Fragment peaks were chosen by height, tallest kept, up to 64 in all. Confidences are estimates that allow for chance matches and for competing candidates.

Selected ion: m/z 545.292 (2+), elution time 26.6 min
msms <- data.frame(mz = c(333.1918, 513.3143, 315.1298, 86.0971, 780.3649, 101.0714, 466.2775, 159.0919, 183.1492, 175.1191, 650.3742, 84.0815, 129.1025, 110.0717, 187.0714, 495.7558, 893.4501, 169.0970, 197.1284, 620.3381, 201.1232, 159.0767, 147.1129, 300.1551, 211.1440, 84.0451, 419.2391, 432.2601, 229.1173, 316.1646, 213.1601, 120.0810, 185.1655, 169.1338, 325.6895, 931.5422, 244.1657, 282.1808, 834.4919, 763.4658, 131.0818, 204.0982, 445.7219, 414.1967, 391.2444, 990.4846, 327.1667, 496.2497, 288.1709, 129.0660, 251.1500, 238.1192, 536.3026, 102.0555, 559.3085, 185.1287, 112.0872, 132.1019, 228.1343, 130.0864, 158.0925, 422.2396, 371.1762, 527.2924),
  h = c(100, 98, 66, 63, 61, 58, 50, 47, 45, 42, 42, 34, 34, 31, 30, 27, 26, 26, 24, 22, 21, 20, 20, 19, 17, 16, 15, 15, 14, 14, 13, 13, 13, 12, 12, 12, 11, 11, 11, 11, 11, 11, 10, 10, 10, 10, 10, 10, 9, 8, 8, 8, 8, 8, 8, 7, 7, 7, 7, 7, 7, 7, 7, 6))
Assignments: y1 +R = 175.12 | y3 +TG = 333.19 | y4 +V = 432.26 | y6 +ST = 620.34 | y7 +C[Carbamidomethyl] = 780.36 | y8 +I = 893.45 | y9^2 +P = 495.76 | b2 +VP = 197.13 | y1-NH3 = 158.09 | y3-NH3 = 316.16 | a2 = 169.13 | int. PIC[Carbamidomethyl] = 371.18 | immonium L/I = 86.10 | immonium R-NH3 = 112.09
ID: VPIC[Carbamidomethyl]STVTGR (high, 99%)
Theoretical neutral mass: 1088.5648 Da | Intensity explained: 30% | Protein: Polyketide synthase (MXAN_4528, Q1D3S7) | Protein's organism: Myxococcus xanthus

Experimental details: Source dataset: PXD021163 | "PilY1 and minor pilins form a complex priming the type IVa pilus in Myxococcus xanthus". Origin (species): Myxococcus xanthus DK 1622. Sample details: strain: DK1622 derivative. Protein cleavage by trypsin. Spectrometer: Q Exactive.